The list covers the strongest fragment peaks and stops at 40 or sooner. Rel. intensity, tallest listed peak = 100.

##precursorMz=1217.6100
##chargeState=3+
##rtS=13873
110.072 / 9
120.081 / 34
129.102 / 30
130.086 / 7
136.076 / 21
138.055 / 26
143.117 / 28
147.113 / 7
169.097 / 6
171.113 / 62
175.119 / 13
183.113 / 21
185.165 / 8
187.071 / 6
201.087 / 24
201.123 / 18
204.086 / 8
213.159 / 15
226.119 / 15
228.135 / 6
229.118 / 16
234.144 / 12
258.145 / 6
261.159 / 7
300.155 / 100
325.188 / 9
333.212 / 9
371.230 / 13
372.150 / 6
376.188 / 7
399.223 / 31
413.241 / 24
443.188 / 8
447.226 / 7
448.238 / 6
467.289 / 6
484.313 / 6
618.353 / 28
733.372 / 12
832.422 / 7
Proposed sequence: VAEVLFDAADANAIEEVNLAYENVKEVDGLDVSK isolated at M+1 0.80; alternatively something unlisted 0.20
Precursor neutral mass: 3649.808 Da (M+1 peak)
Identified fragments:
- 120.08: immonium F
- 129.10: y1-H2O
- 130.09: y1-NH3
- 136.08: immonium Y
- 143.12: a2
- 147.11: y1
- 171.11: b2
- 185.17: internal-VL-CO
- 187.07: internal-DA
- 201.09: internal-AE
- 201.12: internal-EV-CO
- 213.16: internal-VL
- 228.14: internal-NL
- 229.12: internal-EV
- 234.14: y2
- 258.15: internal-KE
- 261.16: internal-LF
- 300.16: b3
- 333.21: y3
- 371.23: a4
- 372.15: internal-ADAN
- 376.19: internal-LFD
- 399.22: b4
- 413.24: internal-AEVL
- 447.23: internal-LFDA
- 448.24: y4
- 733.37: y7

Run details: The sample was sourced from Homo sapiens. Experimental condition: material: fibroblast cells; treatment: interleukin 1-beta; extract: nuclear protein fraction; method: data-dependent LC-MS/MS, Q Exactive, label-free. Proteins were digested with trypsin. Method used for fragmentation: HCD.